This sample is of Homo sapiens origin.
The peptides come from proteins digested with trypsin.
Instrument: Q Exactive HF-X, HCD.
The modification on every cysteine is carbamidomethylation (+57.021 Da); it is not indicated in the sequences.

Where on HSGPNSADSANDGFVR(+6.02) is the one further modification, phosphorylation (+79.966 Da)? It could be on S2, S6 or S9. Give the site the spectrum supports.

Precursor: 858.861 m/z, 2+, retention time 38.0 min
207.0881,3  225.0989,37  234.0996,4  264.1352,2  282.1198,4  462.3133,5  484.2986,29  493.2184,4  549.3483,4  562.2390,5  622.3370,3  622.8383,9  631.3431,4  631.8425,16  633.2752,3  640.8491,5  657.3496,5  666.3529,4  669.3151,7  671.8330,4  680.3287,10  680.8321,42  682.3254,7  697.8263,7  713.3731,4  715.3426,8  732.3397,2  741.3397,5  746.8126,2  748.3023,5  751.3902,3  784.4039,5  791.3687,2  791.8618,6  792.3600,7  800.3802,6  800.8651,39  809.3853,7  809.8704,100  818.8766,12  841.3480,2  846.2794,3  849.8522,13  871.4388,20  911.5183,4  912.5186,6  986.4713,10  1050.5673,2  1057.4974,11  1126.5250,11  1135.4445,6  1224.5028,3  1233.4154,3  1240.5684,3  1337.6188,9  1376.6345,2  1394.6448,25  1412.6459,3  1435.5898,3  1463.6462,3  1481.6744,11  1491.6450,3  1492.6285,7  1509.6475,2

S6 is the modified position, so the peptide reads HSGPNS(+79.97)ADSANDGFVR(+6.02). Looking at y8 at 871.4388, y9 at 986.4713 and y10 at 1057.4974, the match is with S6, not with S9. Localization to S6 is in line with b2 at 225.0989, b3 at 282.1198 and y14 at 1492.6285; localization to S2 is not.

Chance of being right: 0.99
Matched peaks: 207.09 b2-H2O, 225.10 b2, 282.12 b3, 484.30 y4, 493.22 b5, 562.24 b6-H3PO4, 633.28 b7-H3PO4, 669.32 y13-H3PO4²⁺, 697.83 y14-H3PO4²⁺, 713.37 y6, 741.34 y15-H3PO4²⁺, 746.81 y14²⁺, 748.30 b8-H3PO4, 784.40 y7, 809.87 p-H3PO4²⁺, 846.28 b8, 849.85 p-H2O²⁺, 871.44 y8, 986.47 y9, 1057.50 y10, 1126.53 y11-H3PO4, 1135.44 b12-H3PO4, 1224.50 y11, 1233.42 b12, 1240.57 y12-H3PO4, 1337.62 y13-H3PO4, 1394.64 y14-H3PO4, 1435.59 y13, 1481.67 y15-H3PO4, 1492.63 y14